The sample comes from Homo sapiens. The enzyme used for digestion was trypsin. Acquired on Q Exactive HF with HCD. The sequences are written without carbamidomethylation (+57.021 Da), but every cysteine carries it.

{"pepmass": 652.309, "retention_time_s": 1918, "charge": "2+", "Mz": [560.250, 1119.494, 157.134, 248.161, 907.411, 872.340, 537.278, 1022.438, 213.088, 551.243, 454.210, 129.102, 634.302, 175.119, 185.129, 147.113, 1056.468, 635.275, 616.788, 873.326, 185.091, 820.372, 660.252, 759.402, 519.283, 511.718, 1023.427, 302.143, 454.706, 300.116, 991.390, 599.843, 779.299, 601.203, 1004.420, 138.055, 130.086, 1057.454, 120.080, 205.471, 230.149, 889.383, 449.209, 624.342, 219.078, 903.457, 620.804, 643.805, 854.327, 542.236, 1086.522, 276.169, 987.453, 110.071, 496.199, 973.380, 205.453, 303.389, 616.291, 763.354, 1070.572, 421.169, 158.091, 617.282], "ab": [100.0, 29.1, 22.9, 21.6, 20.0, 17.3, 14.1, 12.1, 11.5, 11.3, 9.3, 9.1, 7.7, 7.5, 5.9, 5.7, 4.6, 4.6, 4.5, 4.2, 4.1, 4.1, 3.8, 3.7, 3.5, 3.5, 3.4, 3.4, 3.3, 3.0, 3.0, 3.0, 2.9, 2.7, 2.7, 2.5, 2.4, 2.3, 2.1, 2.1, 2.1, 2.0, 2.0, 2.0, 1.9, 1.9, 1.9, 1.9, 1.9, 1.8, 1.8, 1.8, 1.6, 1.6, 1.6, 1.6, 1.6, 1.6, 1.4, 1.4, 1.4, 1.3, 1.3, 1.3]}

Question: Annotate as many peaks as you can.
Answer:
147.113: y1
248.161: y2
519.283: y4
763.354: y6
820.372: y7
907.411: y8
454.210: y8++
1022.438: y9
511.718: y9++
1119.494: y10
560.250: y10++
616.788: y11++
185.129: b2
1056.468: b10
129.102: y1-H2O
130.086: y1-NH3
230.149: y2-H2O
617.282: y5-NH3
1004.420: y9-H2O
551.243: y10-H2O++
157.134: a2
643.805: parent-NH3++
185.091: int PD-CO
213.088: int PD
300.116: int PDS

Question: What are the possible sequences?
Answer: ALPDSGEDRDTK - secure, 99%

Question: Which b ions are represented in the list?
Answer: b2 and b10.

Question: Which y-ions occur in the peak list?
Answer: y1, y2, y4, y6, y7, y8, y9, y10 and y11.

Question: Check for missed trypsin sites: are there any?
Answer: 1, C-terminal to R9.

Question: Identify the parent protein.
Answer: Striatin (STRN, O43815), residues 271 to 282.